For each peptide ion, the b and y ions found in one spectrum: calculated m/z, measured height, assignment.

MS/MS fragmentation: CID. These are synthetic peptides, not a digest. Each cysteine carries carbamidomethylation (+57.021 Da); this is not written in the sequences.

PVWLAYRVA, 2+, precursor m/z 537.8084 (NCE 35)
	189.12[3] "y2"
	197.13[8] "b2"
	345.22[9] "y3"
	346.71[2] "y6(2+)"
	383.21[14] "b3"
	439.75[4] "y7(2+)"
	443.75[35] "b7(2+)"
	489.28[2] "y8(2+)"
	493.28[100] "b8(2+)"
	496.29[21] "b4"
	508.29[44] "y4"
	567.33[12] "b5"
	579.32[76] "y5"
	730.39[5] "b6"
	886.49[8] "b7"

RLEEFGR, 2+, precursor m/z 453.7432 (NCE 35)
	175.12[14] "y1"
	232.14[4] "y2"
	264.64[3] "b4(2+)"
	270.19[10] "b2"
	319.15[2] "y5(2+)"
	338.18[2] "b5(2+)"
	366.69[1] "b6(2+)"
	375.69[13] "y6(2+)"
	379.21[100] "y3"
	399.24[32] "b3"
	508.25[27] "y4"
	528.28[70] "b4"
	637.29[16] "y5"
	675.35[20] "b5"
	732.37[26] "b6"
	750.38[37] "y6"

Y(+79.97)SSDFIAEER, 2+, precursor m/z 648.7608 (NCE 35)
	304.16[19] "y2"
	331.07[12] "b2"
	418.10[6] "b3"
	433.20[29] "y3"
	504.24[100] "y4"
	527.25[2] "y9(2+)"
	533.13[10] "b4"
	617.33[49] "y5"
	680.20[17] "b5"
	764.39[21] "y6"
	793.28[56] "b6"
	864.32[19] "b7"
	879.42[12] "y7"
	966.45[27] "y8"
	993.36[15] "b8"
	1053.48[2] "y9"
	1122.40[6] "b9"